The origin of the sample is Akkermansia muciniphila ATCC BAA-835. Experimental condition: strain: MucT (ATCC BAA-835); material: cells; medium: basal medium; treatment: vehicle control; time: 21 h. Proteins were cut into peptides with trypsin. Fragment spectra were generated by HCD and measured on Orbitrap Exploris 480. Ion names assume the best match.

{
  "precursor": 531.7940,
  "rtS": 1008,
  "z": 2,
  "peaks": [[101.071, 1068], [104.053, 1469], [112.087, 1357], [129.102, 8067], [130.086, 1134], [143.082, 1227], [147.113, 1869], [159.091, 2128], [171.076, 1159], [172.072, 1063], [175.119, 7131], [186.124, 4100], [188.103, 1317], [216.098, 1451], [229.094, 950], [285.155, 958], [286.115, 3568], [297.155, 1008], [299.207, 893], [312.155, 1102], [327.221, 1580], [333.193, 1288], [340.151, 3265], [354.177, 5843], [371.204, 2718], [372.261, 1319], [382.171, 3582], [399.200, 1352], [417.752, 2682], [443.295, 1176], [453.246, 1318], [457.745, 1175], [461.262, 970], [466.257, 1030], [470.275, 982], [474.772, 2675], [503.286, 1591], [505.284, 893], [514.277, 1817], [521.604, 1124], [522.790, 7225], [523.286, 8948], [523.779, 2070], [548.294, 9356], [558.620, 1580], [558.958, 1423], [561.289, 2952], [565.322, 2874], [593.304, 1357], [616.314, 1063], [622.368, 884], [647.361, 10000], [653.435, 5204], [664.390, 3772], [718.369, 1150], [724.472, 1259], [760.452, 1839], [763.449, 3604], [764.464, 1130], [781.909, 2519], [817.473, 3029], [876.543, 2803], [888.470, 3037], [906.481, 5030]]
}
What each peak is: 175.119 = y1; 565.322 = y4; 664.390 = y5; 417.752 = y7++; 474.772 = y8++; 503.286 = y9++; 229.094 = b3; 286.115 = b4; 399.200 = b5; 888.470 = b9; 461.262 = y3-NH3; 548.294 = y4-NH3; 647.361 = y5-NH3; 760.452 = y6-NH3; 817.473 = y7-NH3; 466.257 = y8-NH3++; 382.171 = b5-NH3; 371.204 = a5; 522.790 = parent-H2O++; 523.286 = parent-NH3++; 172.072 = GN internal; 285.155 = NGL internal; 112.087 = imm. R-NH3
Plausible peptides: {"GGNGLVSFRR": 0.99}
PTMs: none
Molecular formula: C45H75N17O13
Theoretical neutral mass: 1061.5730 Da
Share of listed intensity explained: 49%
Bonds covered: 7 of 9
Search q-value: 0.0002
Species: Akkermansia muciniphila
Neutral mass: 1061.573 Da